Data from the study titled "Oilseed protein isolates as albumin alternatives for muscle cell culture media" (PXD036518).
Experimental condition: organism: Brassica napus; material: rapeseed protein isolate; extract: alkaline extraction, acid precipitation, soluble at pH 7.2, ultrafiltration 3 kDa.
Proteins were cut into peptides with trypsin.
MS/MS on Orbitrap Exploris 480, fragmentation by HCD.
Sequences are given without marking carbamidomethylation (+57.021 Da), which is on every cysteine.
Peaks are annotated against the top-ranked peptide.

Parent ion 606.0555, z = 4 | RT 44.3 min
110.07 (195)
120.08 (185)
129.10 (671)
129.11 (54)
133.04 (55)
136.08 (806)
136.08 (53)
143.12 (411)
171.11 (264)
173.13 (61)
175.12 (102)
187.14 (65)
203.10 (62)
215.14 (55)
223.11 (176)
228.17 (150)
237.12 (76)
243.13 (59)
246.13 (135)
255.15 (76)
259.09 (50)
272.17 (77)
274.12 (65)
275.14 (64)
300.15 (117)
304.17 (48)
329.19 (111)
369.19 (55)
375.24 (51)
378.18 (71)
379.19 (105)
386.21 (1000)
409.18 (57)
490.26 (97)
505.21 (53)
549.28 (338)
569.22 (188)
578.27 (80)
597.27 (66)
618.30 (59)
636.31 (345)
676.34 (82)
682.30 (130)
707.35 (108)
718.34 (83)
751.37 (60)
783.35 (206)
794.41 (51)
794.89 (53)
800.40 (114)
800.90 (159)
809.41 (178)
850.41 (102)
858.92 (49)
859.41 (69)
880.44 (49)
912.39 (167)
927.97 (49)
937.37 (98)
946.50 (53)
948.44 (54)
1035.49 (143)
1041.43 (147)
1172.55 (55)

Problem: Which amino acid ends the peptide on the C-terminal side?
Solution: Arginine (R).

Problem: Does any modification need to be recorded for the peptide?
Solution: Yes - deamidation on N4.

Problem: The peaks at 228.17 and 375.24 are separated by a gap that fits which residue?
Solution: The gap amounts to 147.07; the matching residue is phenylalanine (F) at residue mass 147.07.

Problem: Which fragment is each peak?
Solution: 110.07 -> immonium H, 120.08 -> immonium F, 136.08 -> immonium Y, 175.12 -> y1, 187.14 -> internal TI-28, 203.10 -> internal TT, 215.14 -> internal TI, 228.17 -> b2, 237.12 -> b4-17^2, 243.13 -> internal IE, 255.15 -> y2-17, 272.17 -> y2, 275.14 -> y5^2, 329.19 -> y3, 369.19 -> y4-17, 375.24 -> b3, 386.21 -> y4, 490.26 -> b4, 549.28 -> y5, 618.30 -> y6-18, 636.31 -> y6, 707.35 -> y7, 794.89 -> y16^2, 800.40 -> b15-18^2, 800.90 -> b15-18^2+i, 809.41 -> b15^2, 850.41 -> y17-18^2, 859.41 -> y17^2, 927.97 -> b18-18^2, 1035.49 -> y11, 1172.55 -> y12

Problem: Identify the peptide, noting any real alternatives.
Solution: VKFN(deam)TIETTLTHSSGPASYGGPR
Estimated confidence: very high

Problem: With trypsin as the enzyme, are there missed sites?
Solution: 1, namely after K2.

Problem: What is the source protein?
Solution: Cruciferin BnC1 (BnC1, P33523, Brassica napus), residues 464 to 486; it is shared, with other genes numbering 6.